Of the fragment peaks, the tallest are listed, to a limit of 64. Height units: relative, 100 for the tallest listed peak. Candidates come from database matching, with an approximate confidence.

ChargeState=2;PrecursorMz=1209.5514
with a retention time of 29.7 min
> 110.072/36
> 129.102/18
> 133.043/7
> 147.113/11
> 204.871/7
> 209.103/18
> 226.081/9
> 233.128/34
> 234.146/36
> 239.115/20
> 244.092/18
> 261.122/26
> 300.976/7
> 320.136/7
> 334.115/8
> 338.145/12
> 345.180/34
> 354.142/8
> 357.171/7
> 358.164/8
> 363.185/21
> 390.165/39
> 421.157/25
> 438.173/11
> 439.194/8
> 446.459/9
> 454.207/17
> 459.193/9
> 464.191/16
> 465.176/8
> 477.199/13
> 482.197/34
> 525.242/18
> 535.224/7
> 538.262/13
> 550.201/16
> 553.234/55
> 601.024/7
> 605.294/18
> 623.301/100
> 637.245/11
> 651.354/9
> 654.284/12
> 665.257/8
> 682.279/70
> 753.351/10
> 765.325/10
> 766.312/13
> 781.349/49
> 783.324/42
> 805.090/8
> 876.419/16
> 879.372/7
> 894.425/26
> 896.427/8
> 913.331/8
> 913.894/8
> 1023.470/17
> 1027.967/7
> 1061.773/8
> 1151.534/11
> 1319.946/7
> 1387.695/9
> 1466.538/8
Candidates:
#1 NETHAEVLEQQNELC[+57.0215]PYESK [99%]
PTMs: carbamidomethylation on C15; Molecular formula: C101H156N28O39S; Explained intensity: 79%; Bonds covered: 14 of 19; Measured neutral mass: 2417.088 Da; Residues whose order the peaks leave open: N1-E2, T3-H4, Q11-E13, P16-Y17
Assignments: y1 +K = 147.113; y2 +S = 234.146; y3 +E = 363.185; y5 +PY = 623.301; y6 +C[+57.0215] = 783.324; y7 +L = 896.427; b2 +NE = 244.092; b4 +TH = 482.197; b5 +A = 553.234; b6 +E = 682.279; b7 +V = 781.349; b8 +L = 894.425; b9 +E = 1023.470; b10 +Q = 1151.534; y1-H2O = 129.102; y3-H2O = 345.180; y5-H2O = 605.294; y6-H2O = 765.325; y6-NH3 = 766.312; b2-H2O = 226.081; b4-H2O = 464.191; b4-NH3 = 465.176; b5-H2O = 535.224; b6-NH3 = 665.257; b8-H2O = 876.419; a5 = 525.242; a6 = 654.284; a7 = 753.351; internal HA = 209.103; internal PY-CO = 233.128; internal TH = 239.115; internal PY = 261.122; internal HAE-H2O = 320.136; internal HAE = 338.145; internal PYE = 390.165; internal ETHA = 439.194; internal PYES = 477.199; imm(H) = 110.072; imm(C(cam)) = 133.043

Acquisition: The sample: run type: standard. The method of fragmentation was HCD. Source: synthetic peptides.